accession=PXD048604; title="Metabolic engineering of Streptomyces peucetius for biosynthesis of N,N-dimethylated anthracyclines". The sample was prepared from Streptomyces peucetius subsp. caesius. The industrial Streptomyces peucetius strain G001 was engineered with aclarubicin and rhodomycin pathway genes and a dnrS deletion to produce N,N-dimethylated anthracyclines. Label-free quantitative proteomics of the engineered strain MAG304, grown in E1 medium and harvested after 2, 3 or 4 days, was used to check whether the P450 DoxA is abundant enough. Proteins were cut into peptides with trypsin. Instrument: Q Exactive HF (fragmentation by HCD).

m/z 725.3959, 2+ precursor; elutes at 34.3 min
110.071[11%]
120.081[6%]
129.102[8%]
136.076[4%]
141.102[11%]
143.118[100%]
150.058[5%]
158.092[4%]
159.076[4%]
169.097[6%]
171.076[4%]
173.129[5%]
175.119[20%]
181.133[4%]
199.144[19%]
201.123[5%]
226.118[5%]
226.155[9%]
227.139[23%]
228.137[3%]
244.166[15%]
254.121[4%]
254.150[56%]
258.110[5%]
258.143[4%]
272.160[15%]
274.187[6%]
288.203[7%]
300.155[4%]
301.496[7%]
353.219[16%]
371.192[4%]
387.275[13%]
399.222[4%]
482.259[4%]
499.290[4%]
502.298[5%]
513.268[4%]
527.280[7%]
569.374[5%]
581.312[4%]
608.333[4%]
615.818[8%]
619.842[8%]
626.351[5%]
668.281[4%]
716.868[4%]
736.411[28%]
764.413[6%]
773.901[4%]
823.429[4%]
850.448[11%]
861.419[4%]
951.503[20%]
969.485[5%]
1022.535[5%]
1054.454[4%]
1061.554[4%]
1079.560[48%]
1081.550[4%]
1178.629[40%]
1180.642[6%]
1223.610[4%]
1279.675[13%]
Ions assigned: y1 +R at 175.119 | y2 +L at 288.203 | y3 +V at 387.275 | y4 +D at 502.298 | y6 +PH at 736.411 | y7 +N at 850.448 | y8 +T at 951.503 | y9 +A at 1022.535 | y10 +G at 1079.560 | y11 +V at 1178.629 | y12 +T at 1279.675 | b2 +[+57.0215]-LT at 272.160 | b5 +VGA at 499.290 | y1-NH3 at 158.092 | y10-H2O at 1061.554 | b2-H2O at 254.150 | b3-H2O at 353.219 | a1 at 143.118 | a2 at 244.166 | TV-CO internal at 173.129 | TV internal at 201.123 | TVG internal at 258.143 | imm H at 110.071
Peptide: [+57.0215]-LTVGATNPHDVLR (85%)
Elemental formula: C62H104N20O20
Bonds covered: 11 of 12
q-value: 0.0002
From protein: DNA-directed RNA polymerase subunit beta' (rpoC, A0ABY6I9X6)
Location: 1094-1106
Measured neutral mass: 1448.777 Da
Residues the ladder does not order: P8-H9